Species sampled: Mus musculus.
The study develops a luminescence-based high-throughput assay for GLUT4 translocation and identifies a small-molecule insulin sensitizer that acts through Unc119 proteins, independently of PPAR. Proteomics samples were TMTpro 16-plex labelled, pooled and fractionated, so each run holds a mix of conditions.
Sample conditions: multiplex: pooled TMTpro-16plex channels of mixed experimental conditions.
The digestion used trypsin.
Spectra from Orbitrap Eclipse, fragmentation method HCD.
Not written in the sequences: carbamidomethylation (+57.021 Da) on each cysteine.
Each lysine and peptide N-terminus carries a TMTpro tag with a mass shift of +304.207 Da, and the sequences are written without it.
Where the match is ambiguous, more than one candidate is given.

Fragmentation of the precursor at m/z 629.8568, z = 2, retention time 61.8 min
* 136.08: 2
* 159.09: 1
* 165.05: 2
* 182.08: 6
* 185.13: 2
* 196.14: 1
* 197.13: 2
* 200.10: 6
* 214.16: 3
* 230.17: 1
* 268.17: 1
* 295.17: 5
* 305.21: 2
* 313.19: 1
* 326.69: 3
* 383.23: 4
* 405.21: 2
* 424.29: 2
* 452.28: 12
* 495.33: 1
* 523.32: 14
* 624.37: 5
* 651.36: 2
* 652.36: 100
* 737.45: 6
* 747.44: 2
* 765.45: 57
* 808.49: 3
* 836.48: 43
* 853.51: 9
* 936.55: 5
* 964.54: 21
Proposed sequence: FAELAQIY
Assignment confidence: near certain, 99%
Mods: only the fixed ones
Elemental formula: C54[13C]7H92N10[15N]2O16
Intensity explained: 91%
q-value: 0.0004
Protein match: Omega-amidase NIT2 (Nit2, Q9JHW2)
Observed mass: 1257.699 Da
Cleavage: one end was not made by the enzyme
Stretches of unproven order: none
Fragment ions:
* 136.08: 2 = immonium Y
* 159.09: 1 = ?
* 165.05: 2 = ?
* 182.08: 6 = y1+
* 185.13: 2 = internal-LA
* 196.14: 1 = ?
* 197.13: 2 = ?
* 200.10: 6 = internal-AQ
* 214.16: 3 = ?
* 230.17: 1 = ?
* 268.17: 1 = ?
* 295.17: 5 = y2+
* 305.21: 2 = intact tag
* 313.19: 1 = internal-LAQ
* 326.69: 3 = ?
* 383.23: 4 = ?
* 405.21: 2 = y3-H2O+
* 424.29: 2 = a1+
* 452.28: 12 = b1+
* 495.33: 1 = a2+
* 523.32: 14 = b2+
* 624.37: 5 = a3+
* 651.36: 2 = ?
* 652.36: 100 = b3+
* 737.45: 6 = a4+
* 747.44: 2 = b4-H2O+
* 765.45: 57 = b4+
* 808.49: 3 = a5+
* 836.48: 43 = b5+
* 853.51: 9 = ?
* 936.55: 5 = a6+
* 964.54: 21 = b6+